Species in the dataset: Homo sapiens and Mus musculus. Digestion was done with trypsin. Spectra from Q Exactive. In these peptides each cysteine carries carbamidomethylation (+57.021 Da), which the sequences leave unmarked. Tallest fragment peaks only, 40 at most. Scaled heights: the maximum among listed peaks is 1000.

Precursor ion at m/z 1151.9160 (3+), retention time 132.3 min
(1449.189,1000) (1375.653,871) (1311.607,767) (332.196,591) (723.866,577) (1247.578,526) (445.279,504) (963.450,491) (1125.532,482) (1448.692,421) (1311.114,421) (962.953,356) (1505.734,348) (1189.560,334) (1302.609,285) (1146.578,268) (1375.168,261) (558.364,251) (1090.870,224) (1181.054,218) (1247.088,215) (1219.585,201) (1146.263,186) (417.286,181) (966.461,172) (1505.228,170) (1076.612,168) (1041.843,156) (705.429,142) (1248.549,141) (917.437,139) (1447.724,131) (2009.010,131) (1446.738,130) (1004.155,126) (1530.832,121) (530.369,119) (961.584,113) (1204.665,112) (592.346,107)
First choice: LAFLLFKQDQPIDFSEDARPSPCYQLAQR
ID confidence: 0.90
Could also be: none found
Formula: C156H237N41O46S
Precursor error: +2.2 ppm
Matched intensity: 68%
Cleavages seen: 11 of 28
Species: Homo sapiens
Measured neutral mass: 3452.726 Da
Peak labels: 1219.585 y10, 1446.738 y12 +AR, 723.866 y12++, 962.953 y16++, 1125.532 y19++ +PID, 1189.560 y20++ +Q, 1247.088 y21++ +D, 1311.114 y22++ +Q, 1448.692 y24++ +FK, 1505.228 y25++ +L, 332.196 b3 +LAF, 445.279 b4 +L, 558.364 b5 +L, 705.429 b6 +F, 961.584 b8 +KQ, 1076.612 b9 +D, 1204.665 b10 +Q, 1181.054 y20-NH3++, 417.286 a4, 530.369 a5, 963.450 y16++ 13C, 1311.607 y22++ 13C, 1449.189 y24++ 13C, 1505.734 y25++ 13C